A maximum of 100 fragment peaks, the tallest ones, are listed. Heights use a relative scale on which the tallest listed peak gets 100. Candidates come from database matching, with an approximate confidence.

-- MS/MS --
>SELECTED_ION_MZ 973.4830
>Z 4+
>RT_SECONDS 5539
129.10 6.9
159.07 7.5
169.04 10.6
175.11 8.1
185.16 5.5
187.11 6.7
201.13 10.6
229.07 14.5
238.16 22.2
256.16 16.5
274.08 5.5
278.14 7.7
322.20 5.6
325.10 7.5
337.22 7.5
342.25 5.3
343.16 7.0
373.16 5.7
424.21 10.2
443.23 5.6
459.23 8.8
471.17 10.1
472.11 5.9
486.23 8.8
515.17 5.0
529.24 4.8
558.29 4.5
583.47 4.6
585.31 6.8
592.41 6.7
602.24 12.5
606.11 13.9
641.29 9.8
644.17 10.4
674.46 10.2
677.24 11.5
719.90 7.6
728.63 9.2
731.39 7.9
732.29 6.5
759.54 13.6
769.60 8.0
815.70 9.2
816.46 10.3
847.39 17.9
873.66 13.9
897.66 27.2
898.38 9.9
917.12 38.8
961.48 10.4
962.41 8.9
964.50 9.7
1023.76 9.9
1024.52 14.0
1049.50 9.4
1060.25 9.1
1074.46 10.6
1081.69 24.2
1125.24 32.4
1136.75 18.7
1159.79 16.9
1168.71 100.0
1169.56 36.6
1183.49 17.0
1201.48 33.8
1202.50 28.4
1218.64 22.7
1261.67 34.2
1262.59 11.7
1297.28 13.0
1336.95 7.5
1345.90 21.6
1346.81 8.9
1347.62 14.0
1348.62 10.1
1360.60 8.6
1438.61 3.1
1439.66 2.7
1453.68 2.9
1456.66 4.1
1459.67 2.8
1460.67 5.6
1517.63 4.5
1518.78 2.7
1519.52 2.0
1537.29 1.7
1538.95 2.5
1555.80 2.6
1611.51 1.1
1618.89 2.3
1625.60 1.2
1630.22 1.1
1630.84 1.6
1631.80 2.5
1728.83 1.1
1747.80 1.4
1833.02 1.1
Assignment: LDLEEKEGSLSPASVSSDTLSDLGISGLQDGLAFHM(+15.99)R
Posterior probability: 99%
Chemical formula: C165H268N44O62S
Calculated monoisotopic mass: 3889.8891 Da
Mass error: +3.5 ppm
Intensity explained: 55%
Cleavages seen: 24 of 36
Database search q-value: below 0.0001
Species: Mus musculus
Precursor neutral mass: 3889.903 Da
Order taken from the database: L1-D2, E5-S11, D18-L20, S26-G27, L28-Q29, G31-L32
Ions assigned: 175.11: y1; 201.13: a2; 229.07: b2; 322.20: y2; 342.25: b3; 424.21: y7(2+); 443.23: a4; 459.23: y3; 471.17: b4; 602.24: y10(2+); 606.11: y4; 674.46: y12(2+); 677.24: y5; 759.54: y14(2+); 847.39: y7; 873.66: y16(2+); 897.66: y26(3+); 917.12: y17(2+); 962.41: y8; 1081.69: y20(2+); 1125.24: y21(2+); 1168.71: y22(2+); 1183.49: b11-H2O; 1201.48: b11; 1202.50: b11+i; 1261.67: y24(2+); 1297.28: y25(2+); 1345.90: y26(2+); 1347.62: y12; 1348.62: y12+i; 1438.61: b14-H2O; 1456.66: b14; 1460.67: y13; 1555.80: b15; 1630.84: y15

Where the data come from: The proteins were cleaved with trypsin. Acquisition: HCD on Orbitrap Fusion. MS2 resolution: low (0.5 m/z tolerance).